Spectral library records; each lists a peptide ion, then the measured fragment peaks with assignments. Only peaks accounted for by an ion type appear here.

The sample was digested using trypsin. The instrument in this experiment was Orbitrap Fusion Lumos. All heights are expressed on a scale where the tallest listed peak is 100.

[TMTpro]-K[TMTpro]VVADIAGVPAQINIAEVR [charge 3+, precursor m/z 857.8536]
175.119 <15> y1, 274.187 <11> y2, 297.155 <13> PAQ internal, 369.262 <54> b1++, 418.797 <11> b2++, 468.330 <12> b3++, 503.849 <10> b4++, 561.363 <100> b5++,
617.904 <26> b6++, 653.423 <38> b7++, 681.933 <93> b8++, 701.391 <11> y6, 731.466 <34> b9++, 737.516 <40> b1, 1013.574 <10> y9, 1110.624 <100> y10,
1266.720 <16> y12, 1267.714 <16> y12 13C, 1337.744 <14> y13, 1450.834 <15> y14
ID confidence: 99%

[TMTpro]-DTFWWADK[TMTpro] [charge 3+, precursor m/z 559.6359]
159.091 <100> immonium W, 230.128 <3> WA-CO internal, 258.123 <2> WA internal, 305.213 <5> cleaved tag, 345.170 <3> WW-CO internal, 373.168 <1> WW internal, 403.722 <2> y4-NH3++, 420.241 <15> b1,
451.319 <29> y1, 493.293 <3> a2, 503.276 <5> b2-H2O, 521.288 <34> b2, 548.333 <1> y2-H2O, 566.346 <49> y2, 637.383 <49> y3, 640.361 <25> a3,
650.345 <10> b3-H2O, 668.356 <69> b3, 823.460 <9> y4, 826.440 <20> a4, 854.434 <29> b4
ID confidence: 99%

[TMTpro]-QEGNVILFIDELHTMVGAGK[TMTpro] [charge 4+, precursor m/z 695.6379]
110.071 <8> immonium H, 120.080 <7> immonium F, 172.071 <3> GN internal, 227.174 <3> IL internal, 233.165 <9> LF-CO internal, 239.113 <4> HT internal, 261.159 <6> LF internal, 305.214 <4> cleaved tag,
358.160 <6> IDE internal, 376.186 <4> FID internal, 433.273 <20> b1, 451.320 <15> y1, 469.220 <3> HTMV internal, 495.217 <3> DELH internal, 505.228 <5> FIDE internal, 508.341 <53> y2,
543.804 <5> y8-H2O++, 552.810 <10> y8++, 562.315 <14> b2, 579.378 <13> y3, 609.355 <3> y9++, 619.337 <13> b3, 636.399 <63> y4, 705.383 <7> a4,
731.389 <7> y11++, 733.379 <100> b4, 735.466 <20> y5, 787.929 <7> y12++, 804.452 <12> a5, 832.447 <83> b5, 852.459 <4> y13-H2O++, 861.462 <13> y13++,
866.507 <18> y6, 918.004 <11> y14++, 945.531 <26> b6, 948.512 <5> b14-H2O++, 957.517 <6> b14++, 967.555 <20> y7, 1058.620 <8> b7, 1104.613 <10> y8,
1675.907 <3> b12
ID confidence: 99%